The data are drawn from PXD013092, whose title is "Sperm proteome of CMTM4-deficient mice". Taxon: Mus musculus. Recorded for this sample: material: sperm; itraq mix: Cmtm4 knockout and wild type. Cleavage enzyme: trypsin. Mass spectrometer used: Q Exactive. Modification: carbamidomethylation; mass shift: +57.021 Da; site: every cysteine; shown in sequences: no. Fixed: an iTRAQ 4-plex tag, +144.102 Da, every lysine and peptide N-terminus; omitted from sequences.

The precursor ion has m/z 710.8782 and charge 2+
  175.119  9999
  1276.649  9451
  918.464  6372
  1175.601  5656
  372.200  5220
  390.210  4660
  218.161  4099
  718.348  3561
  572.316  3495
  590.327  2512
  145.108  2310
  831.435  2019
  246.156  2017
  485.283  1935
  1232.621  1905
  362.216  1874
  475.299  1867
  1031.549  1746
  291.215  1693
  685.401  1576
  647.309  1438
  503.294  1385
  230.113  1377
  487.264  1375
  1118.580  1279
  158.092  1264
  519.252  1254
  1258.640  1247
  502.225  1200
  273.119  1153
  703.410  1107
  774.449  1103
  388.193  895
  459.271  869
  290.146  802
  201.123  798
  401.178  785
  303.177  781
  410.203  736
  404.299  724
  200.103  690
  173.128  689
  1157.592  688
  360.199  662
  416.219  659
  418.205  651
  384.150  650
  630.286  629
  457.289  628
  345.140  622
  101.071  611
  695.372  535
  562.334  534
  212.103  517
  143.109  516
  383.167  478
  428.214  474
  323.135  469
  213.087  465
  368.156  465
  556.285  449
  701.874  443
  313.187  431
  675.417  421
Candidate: TGSISLAQTQDR
Match probability: 99%
Molecular formula: C55[13C]3H101N18[15N]O22
Error: -1.5 ppm
Share of listed intensity explained: 77%
Bond coverage: 11 of 11
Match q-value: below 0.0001
Neutral mass: 1419.742 Da
Order not fixed by the main ion series: none
Annotation: [(175.119, "y1"), (290.146, "y2"), (418.205, "y3"), (519.252, "y4"), (647.309, "y5"), (718.348, "y6"), (831.435, "y7"), (416.219, "y7^2"), (918.464, "y8"), (1031.549, "y9"), (1118.580, "y10"), (1175.601, "y11"), (246.156, "b1"), (303.177, "b2"), (390.210, "b3"), (503.294, "b4"), (590.327, "b5"), (703.410, "b6"), (774.449, "b7"), (158.092, "y1-NH3"), (273.119, "y2-NH3"), (401.178, "y3-NH3"), (502.225, "y4-NH3"), (630.286, "y5-NH3"), (1157.592, "y11-H2O"), (372.200, "b3-H2O"), (485.283, "b4-H2O"), (572.316, "b5-H2O"), (685.401, "b6-H2O"), (218.161, "a1"), (362.216, "a3"), (475.299, "a4"), (562.334, "a5"), (675.417, "a6"), (701.874, "precursor-H2O^2"), (173.128, "int SI-CO"), (200.103, "int AQ"), (201.123, "int SI"), (212.103, "int QT-H2O"), (230.113, "int QT"), (313.187, "int LAQ"), (345.140, "int TQD"), (101.071, "immonium Q"), (145.108, "cleaved tag")]